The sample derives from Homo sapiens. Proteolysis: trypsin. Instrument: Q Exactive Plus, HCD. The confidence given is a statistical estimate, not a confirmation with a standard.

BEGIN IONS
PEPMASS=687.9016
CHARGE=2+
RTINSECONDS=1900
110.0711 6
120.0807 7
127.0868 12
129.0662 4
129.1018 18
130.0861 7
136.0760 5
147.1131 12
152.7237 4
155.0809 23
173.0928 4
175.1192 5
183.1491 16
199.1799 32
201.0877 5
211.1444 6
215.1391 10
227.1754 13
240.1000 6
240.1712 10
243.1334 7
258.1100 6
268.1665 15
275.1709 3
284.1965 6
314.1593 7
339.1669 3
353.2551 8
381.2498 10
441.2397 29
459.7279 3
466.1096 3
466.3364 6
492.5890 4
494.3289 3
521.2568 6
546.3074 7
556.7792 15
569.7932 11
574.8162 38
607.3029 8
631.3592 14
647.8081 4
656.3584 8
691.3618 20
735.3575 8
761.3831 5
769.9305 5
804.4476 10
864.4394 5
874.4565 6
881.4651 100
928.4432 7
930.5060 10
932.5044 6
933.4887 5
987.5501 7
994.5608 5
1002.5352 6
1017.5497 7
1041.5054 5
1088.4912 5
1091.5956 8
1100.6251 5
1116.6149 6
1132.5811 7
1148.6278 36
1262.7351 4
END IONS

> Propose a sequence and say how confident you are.
1. ILGPIPQHMIQK (prob. 99%)

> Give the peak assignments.
110.0711 (H immonium) | 127.0868 (internal GP-CO) | 129.1018 (y1-H2O) | 130.0861 (y1-NH3) | 147.1131 (y1) | 155.0809 (internal GP) | 183.1491 (internal PI-CO) | 199.1799 (a2) | 211.1444 (internal PI) | 227.1754 (b2) | 268.1665 (internal LGP) | 275.1709 (y2) | 284.1965 (b3) | 353.2551 (a4) | 381.2498 (b4) | 441.2397 (y7^2) | 466.3364 (a5) | 494.3289 (b5) | 546.3074 (y9^2) | 574.8162 (y10^2) | 607.3029 (internal PQHMI) | 631.3592 (y11^2) | 656.3584 (y5) | 735.3575 (internal PQHMIQ) | 864.4394 (y7-NH3) | 881.4651 (y7) | 987.5501 (b9) | 994.5608 (y8) | 1091.5956 (y9) | 1100.6251 (b10) | 1148.6278 (y10)

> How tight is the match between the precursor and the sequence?
The error is +2.4 ppm relative to the theoretical m/z of 687.8999.

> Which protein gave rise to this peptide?
Dual specificity protein kinase CLK4 (CLK4, Q9HAZ1), residues 392 to 403.